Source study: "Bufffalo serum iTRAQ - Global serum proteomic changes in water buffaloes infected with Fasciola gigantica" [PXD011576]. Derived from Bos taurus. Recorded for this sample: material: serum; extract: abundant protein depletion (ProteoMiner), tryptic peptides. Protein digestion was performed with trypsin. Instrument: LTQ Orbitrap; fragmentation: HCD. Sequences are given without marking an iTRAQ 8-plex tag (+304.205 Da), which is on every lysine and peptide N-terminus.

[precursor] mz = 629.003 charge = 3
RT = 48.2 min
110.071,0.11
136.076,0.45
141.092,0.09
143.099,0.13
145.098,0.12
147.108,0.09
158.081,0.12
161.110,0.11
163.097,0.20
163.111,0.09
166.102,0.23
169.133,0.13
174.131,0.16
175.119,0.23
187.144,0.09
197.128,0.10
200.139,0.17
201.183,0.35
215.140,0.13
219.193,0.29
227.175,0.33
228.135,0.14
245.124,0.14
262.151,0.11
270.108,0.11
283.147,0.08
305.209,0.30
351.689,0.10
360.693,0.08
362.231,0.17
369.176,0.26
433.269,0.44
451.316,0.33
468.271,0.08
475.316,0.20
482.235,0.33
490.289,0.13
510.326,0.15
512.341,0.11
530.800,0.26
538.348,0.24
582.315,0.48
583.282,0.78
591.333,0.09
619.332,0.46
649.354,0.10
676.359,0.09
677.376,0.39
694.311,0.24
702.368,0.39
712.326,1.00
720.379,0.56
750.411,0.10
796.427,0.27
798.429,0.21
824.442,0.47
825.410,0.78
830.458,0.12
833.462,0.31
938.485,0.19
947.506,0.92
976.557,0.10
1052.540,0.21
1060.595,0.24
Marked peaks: 175.119: y1, 262.151: y2, 482.235: y4, 583.282: y5, 712.326: y6, 825.410: y7, 938.485: y8, 1052.540: y9, 433.269: b1, 490.289: b2, 619.332: b3, 720.379: b4, 833.462: b5, 947.506: b6, 1060.595: b7, 245.124: y2-NH3, 694.311: y6-H2O, 702.368: b4-H2O, 591.333: a3, 187.144: internal-TL-CO, 197.128: internal-TL-H2O, 200.139: internal-LN-CO, 215.140: internal-TL, 227.175: internal-LL, 228.135: internal-LN, 136.076: imm(Y)
Candidates:
- QGETLNLLETGYSR: secure
Calculated mass: 1883.9896 Da; Backbone bonds with an ion: 12 of 13; Source protein: Extracellular matrix protein 1 (ECM1, A0ABI0P3X9); Position in protein: 240-253; Observed mass: 1883.987 Da; Order taken from the database: G11-Y12